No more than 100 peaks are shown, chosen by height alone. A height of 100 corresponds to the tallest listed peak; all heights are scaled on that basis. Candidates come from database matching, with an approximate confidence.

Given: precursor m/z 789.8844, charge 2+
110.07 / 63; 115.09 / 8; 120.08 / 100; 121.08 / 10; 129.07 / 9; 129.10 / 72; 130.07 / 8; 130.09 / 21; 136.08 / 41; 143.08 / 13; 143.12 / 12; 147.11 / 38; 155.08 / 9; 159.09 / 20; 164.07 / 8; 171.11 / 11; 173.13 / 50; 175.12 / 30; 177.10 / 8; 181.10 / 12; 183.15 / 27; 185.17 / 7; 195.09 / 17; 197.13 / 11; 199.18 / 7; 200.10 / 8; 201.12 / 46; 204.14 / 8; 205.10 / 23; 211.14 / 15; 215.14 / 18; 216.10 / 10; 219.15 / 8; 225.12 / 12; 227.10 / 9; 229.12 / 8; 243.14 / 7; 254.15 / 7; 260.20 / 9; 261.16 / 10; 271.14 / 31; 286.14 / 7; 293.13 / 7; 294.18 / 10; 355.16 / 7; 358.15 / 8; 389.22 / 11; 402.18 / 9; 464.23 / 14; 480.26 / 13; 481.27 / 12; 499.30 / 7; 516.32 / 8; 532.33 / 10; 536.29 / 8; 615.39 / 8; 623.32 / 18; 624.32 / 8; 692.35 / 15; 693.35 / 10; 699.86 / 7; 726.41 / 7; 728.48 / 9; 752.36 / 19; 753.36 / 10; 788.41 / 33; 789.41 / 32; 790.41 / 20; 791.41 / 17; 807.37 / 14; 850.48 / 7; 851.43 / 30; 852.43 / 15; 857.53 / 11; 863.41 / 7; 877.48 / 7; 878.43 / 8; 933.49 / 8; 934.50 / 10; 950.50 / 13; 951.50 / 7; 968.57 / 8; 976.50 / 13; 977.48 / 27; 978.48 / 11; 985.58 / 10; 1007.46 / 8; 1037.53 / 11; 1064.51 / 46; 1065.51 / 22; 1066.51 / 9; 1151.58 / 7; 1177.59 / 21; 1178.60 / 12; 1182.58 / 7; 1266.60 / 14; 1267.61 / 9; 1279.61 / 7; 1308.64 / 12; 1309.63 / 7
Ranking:
* AAQMLSGIDLDSAMR (very strong)
Modified residues: none; Formula: C64H111N19O23S2; Calculated mass: 1577.7542 Da; Mass error: +0.1 ppm; Bonds covered: 9 of 14; Observed mass: 1577.754 Da
Marked peaks: 1064.51 y10+, 271.14 b3+, 175.12 y1+, 977.48 y9+, 1065.51 y10+ isotope, 1177.59 y11+, 692.35 y6+, 807.37 y7+, 464.23 y4+, 143.08 b2+, 1308.64 y12+, 1178.60 y11+ isotope, 978.48 y9+ isotope, 693.35 y6+ isotope, 1066.51 y10+ 2nd isotope, 402.18 b4+, 115.09 a2+, 1309.63 y12+ isotope
Probably mixed in: SLIDNSVVESFGAGGK/2 at m/z 790.40, with 147.11 y1+, 201.12 b2+, 204.14 y2+, 261.16 y3+, 389.22 y5+, 536.29 y6+, 623.32 y7+, 752.36 y8+, 851.43 y9+, 950.50 y10+, 1037.53 y11+, 1151.58 y12+, 1266.60 y13+

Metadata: The protein sample was treated with trypsin for digestion. MS/MS fragmentation: HCD.